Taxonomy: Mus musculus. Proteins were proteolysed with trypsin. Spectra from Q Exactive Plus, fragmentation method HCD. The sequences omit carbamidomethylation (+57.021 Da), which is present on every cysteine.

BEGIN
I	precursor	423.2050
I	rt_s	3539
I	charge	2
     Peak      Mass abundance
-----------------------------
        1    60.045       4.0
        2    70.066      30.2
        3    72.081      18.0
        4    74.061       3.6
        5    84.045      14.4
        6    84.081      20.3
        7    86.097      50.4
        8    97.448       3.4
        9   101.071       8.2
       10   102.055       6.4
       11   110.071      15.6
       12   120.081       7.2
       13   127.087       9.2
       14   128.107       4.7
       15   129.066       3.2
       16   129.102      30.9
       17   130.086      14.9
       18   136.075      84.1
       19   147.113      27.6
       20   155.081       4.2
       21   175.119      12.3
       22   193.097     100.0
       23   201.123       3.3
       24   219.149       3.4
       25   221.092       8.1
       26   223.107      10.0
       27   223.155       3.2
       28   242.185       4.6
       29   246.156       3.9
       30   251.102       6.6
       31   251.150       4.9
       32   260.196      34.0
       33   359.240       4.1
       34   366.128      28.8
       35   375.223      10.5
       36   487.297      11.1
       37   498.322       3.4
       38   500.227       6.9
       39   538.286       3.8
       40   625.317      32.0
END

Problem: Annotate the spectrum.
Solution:
147.113  y1 +K
260.196  y2 +L
375.223  y3 +D
538.286  y4 +Y
625.317  y5 +S
221.092  b2 +GY
129.102  y1-H2O
130.086  y1-NH3
242.185  y2-H2O
193.097  a2
223.107  int. YS-CO
251.102  int. YS
366.128  int. SYD
60.045  S immonium
84.081  K-NH3 immonium
86.097  L/I immonium
136.075  Y immonium

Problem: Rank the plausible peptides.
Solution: GYSYDLK (confidence 0.99)